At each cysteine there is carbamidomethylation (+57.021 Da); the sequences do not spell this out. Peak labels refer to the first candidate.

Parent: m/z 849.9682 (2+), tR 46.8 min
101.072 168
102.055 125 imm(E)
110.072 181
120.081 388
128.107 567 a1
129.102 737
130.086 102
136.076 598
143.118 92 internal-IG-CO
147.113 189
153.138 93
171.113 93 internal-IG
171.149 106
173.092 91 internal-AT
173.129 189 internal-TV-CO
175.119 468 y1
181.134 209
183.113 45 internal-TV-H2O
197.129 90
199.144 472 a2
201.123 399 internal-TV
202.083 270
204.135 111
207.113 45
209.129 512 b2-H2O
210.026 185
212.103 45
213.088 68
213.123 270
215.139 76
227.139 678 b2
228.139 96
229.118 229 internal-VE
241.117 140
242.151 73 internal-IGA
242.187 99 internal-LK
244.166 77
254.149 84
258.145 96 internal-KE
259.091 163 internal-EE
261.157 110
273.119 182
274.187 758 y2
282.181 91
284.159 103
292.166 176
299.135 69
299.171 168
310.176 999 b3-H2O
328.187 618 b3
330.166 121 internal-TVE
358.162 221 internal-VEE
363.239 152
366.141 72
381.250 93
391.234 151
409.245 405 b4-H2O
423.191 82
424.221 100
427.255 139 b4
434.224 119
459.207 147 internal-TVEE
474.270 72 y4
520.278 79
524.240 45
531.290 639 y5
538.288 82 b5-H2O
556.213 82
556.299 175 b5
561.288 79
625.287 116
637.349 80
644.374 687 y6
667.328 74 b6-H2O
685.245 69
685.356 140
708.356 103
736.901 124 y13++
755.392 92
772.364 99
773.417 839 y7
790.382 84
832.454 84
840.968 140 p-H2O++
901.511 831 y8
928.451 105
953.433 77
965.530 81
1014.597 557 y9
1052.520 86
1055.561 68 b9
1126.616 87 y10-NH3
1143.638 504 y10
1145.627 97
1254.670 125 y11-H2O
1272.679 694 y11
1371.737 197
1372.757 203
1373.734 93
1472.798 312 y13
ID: (+42.01)-LATVEELKEIGAEVR, almost certain
Mods: acetylation on the N-terminus
Molecular formula: C74H127N19O26
Error: +1.1 ppm
Cleavages seen: 12 of 14
Measured neutral mass: 1697.922 Da
Residues whose order the peaks leave open: L1-A2, A12-E13

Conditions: Sample: Homo sapiens. Sample conditions: material: ejaculated spermatozoa. Enzyme: trypsin. Fragmented using HCD.